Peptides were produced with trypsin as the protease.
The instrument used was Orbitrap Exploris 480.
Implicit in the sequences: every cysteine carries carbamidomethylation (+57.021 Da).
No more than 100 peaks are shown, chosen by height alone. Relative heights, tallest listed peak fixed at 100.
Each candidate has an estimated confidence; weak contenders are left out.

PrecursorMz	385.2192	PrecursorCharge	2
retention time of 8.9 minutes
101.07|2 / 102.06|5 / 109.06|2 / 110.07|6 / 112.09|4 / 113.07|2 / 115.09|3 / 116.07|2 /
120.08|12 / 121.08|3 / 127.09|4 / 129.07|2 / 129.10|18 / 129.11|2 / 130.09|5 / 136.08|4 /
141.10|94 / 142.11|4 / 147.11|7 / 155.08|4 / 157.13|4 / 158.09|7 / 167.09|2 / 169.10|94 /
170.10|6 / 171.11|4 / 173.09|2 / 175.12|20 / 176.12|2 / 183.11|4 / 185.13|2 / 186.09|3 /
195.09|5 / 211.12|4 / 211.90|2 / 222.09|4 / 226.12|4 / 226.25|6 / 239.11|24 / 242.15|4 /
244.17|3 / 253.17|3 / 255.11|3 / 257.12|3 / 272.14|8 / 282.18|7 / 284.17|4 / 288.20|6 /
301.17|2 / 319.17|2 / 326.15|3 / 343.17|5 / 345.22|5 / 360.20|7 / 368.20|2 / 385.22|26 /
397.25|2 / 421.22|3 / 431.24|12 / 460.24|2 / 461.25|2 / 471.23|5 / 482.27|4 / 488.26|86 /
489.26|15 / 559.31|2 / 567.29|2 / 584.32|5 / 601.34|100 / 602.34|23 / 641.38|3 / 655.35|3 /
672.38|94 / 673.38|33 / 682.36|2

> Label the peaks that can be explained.
101.07 [int GA-CO]; 112.09 [Imm-R-NH3]; 129.07 [int GA]; 129.11 [Imm-R]; 141.10 [a(2)+]; 142.11 [a(2)+ iso1]; 157.13 [int AL-CO]; 158.09 [y(1)-NH3+]; 169.10 [b(2)+]; 170.10 [b(2)+ iso1]; 171.11 [int LG]; 175.12 [y(1)+]; 176.12 [y(1)+ iso1]; 185.13 [int AL]; 186.09 [int AN]; 242.15 [int ALG]; 257.12 [int AAN]; 272.14 [y(2)-NH3+]; 282.18 [b(3)+]; 301.17 [y(6)++]; 343.17 [y(3)-NH3+]; 360.20 [y(3)+]; 385.22 [p++]; 431.24 [y(4)+]; 471.23 [y(5)-NH3+]; 488.26 [y(5)+]; 489.26 [y(5)+ iso1]; 584.32 [y(6)-NH3+]; 601.34 [y(6)+]; 602.34 [y(6)+ iso1]; 655.35 [y(7)-NH3+]; 672.38 [y(7)+]; 673.38 [y(7)+ iso1]

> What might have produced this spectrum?
PALGAANR, probability 0.99